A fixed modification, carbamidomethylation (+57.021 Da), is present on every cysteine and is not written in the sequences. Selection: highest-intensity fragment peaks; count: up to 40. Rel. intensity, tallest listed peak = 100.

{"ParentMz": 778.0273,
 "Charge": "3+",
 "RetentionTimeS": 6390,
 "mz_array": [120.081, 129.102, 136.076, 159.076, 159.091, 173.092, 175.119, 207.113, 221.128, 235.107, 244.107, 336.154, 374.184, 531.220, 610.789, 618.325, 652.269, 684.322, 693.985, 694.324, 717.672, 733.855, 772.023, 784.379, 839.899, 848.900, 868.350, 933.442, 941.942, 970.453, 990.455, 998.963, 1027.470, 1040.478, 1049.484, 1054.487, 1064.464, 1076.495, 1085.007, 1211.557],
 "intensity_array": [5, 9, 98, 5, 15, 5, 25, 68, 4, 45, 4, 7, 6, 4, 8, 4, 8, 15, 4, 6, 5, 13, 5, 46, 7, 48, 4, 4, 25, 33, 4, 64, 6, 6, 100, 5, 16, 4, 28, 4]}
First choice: YATGGWETVFRPVSETCTDR - 0.99
Modified residues: only the fixed ones
Calculated monoisotopic mass: 2331.0590 Da
Error: +0.5 ppm
Matched intensity: 92%
Bond coverage: 14 of 19
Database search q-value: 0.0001
Protein's organism: Mus musculus
Precursor neutral mass: 2331.060 Da
Order taken from the database: P12-V13, S14-E15, T16-D19
Annotation:
120.081 → imm F
136.076 → imm Y
159.076 → int(TG)
159.091 → imm W
173.092 → int(AT)
175.119 → y1
207.113 → a2
235.107 → b2
244.107 → int(GW)
336.154 → b3
610.789 → y10^2+
652.269 → y5
684.322 → y11^2+
733.855 → y12^2+
772.023 → precursor-H2O^3+
784.379 → y13^2+
839.899 → y14-H2O^2+
848.900 → y14^2+
868.350 → y7
941.942 → y15^2+
970.453 → y16^2+
990.455 → y17-NH3^2+
998.963 → y17^2+
1040.478 → y18-H2O^2+
1049.484 → y18^2+
1064.464 → y9
1076.495 → y19-NH3^2+
1085.007 → y19^2+

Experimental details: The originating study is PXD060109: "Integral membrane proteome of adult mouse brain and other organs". Sample species: Mus musculus. Recorded for this sample: genotype: wild type; material: intestine; extract: integral membrane fraction (carbonate-extracted); time: adult. Proteins were subjected to digestion with trypsin.